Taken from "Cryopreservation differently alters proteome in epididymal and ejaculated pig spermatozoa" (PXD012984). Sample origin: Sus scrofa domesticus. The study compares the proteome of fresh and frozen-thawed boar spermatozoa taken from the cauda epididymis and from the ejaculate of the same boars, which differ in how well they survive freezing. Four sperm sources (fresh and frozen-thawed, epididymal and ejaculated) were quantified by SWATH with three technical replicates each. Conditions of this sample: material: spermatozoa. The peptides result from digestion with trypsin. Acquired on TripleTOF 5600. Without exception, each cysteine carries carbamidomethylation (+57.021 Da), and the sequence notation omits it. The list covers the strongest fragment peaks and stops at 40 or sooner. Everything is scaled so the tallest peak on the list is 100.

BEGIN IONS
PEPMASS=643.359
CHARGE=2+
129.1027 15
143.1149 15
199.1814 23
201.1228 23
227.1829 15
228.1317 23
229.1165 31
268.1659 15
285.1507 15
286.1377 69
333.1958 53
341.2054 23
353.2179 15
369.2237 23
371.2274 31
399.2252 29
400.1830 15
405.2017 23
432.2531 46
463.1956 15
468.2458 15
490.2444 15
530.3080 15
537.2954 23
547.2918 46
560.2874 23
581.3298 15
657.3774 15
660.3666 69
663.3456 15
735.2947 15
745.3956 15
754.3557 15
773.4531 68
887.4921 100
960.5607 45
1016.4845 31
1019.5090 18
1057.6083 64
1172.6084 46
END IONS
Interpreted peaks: y2 +WK (333.1958); y3 +V (432.2531); y4 +D (547.2918); y5 +I (660.3666); y6 +L (773.4531); y7 +N (887.4921); y9 +GL (1057.6083); y10 +D (1172.6084); b2 +LD (229.1165); b3 +G (286.1377); b4 +L (399.2252); y1-H2O (129.1027); a2 (201.1228); a4 (371.2274); int LN (228.1317); int DGLN (400.1830)
Top hit: LDGLNLIDVWK
ID confidence: 0.99
Modifications: none
Calculated mass: 1284.7078 Da
Intensity explained: 61%
Bond coverage: 9 of 10
Observed mass: 1284.703 Da
Order taken from the database: W10-K11